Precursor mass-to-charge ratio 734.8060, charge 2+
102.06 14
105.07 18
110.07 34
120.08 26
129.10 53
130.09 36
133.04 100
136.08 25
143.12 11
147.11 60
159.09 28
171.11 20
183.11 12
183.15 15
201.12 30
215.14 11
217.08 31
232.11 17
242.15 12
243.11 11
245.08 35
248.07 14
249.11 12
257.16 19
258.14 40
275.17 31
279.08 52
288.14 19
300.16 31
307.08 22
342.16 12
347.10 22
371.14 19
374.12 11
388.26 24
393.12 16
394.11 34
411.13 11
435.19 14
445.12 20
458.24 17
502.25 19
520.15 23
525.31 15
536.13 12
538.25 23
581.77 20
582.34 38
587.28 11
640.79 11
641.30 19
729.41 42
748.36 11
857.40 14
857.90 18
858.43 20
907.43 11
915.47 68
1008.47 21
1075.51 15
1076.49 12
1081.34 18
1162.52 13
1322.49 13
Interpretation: DEESPYAASLYHS (0.90)
Modified residues: none | Matched intensity: 13% | Backbone bonds with an ion: 5 of 12 | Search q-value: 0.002 | Protein match: LysM and putative peptidoglycan-binding domain-containing protein 2 (Lysmd2, Q9D7V2) | Residues: 203-215 | Stretches of unproven order: D1-E2, P5-Y6, A7-Y11, H12-S13
Fragment ions: 245.08 b2+ | 110.07 immonium H | 217.08 a2+ | 136.08 immonium Y | 1008.47 y9+ | 102.06 immonium E | 374.12 b3+ | 748.36 y7+ | 243.11 y2+

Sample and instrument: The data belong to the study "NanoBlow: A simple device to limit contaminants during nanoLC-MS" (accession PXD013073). Taxonomy: Mus musculus. Sample conditions: material: brain tryptic digest; dose: 100 ng peptide injected. The enzyme used for digestion was trypsin. Mass spectrometer Q Exactive, fragmentation HCD.